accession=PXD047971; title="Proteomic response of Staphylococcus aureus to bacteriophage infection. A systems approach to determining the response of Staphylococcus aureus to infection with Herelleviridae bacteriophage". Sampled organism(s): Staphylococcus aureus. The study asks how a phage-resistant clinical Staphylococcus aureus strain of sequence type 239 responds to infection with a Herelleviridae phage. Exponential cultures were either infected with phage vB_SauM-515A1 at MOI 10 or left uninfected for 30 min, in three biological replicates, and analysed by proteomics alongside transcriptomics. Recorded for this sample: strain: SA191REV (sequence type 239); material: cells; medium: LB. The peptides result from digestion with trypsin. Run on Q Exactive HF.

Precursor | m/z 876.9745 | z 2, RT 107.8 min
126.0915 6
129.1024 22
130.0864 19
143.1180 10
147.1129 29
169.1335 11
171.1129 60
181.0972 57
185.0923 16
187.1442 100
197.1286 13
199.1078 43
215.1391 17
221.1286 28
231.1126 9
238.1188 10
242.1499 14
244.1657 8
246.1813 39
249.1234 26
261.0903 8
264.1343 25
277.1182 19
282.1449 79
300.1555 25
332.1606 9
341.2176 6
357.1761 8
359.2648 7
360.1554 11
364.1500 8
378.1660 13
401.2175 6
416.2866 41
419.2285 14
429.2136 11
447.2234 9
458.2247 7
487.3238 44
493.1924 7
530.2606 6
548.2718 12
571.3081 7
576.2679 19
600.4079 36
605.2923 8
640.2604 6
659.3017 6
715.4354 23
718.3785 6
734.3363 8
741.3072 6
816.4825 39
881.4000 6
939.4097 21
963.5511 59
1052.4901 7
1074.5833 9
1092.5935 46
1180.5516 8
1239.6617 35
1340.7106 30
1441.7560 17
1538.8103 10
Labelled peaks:
129.1024 → y1-H2O
130.0864 → y1-NH3
143.1180 → int. GI-CO
147.1129 → y1
171.1129 → int. GI
181.0972 → int. PT-H2O
187.1442 → a2
197.1286 → b2-H2O
199.1078 → int. PT
215.1391 → b2
221.1286 → int. TF-CO
231.1126 → int. TF-H2O
242.1499 → int. IAG
246.1813 → y2
249.1234 → int. TF
277.1182 → int. FE
282.1449 → int. PTT-H2O
300.1555 → int. PTT
341.2176 → int. AGIV
357.1761 → int. DIAG
359.2648 → y3
360.1554 → int. TFE-H2O
364.1500 → int. FTD
378.1660 → int. TFE
416.2866 → y4
447.2234 → int. PTTF
487.3238 → y5
493.1924 → int. EFTD
576.2679 → int. PTTFE
600.4079 → y6
715.4354 → y7
816.4825 → y8
963.5511 → y9
1074.5833 → y10-H2O
1092.5935 → y10
1239.6617 → y11
1340.7106 → y12
1441.7560 → y13
1538.8103 → y14
Leading candidate: TLPTTFEFTDIAGIVK
Match probability: 90%
Also possible: TIPTTFEFTDIAGIVK 10%
Molecular formula: C82H129N17O25; Calculated mass: 1751.9346 Da; Error: -0.1 ppm; Explained intensity: 82%; Bond coverage: 14 of 15; Observed mass: 1751.934 Da